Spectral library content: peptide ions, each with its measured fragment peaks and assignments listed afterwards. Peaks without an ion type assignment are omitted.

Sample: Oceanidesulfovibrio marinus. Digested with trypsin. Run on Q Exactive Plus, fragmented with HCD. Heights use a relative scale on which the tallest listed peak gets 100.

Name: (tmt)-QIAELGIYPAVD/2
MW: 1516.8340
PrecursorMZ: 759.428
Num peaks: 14
136.076 100 imm. Y
230.170 66 cleaved tag
233.114 28 y2
268.165 51 internal-PAV
332.160 21 internal-YPA
358.229 13 b1
401.202 65 y4
471.313 13 b2
564.266 13 y5
671.393 30 b4
784.477 20 b5
841.498 94 b6
954.583 74 b7
1117.646 39 b8
Confidence: 99%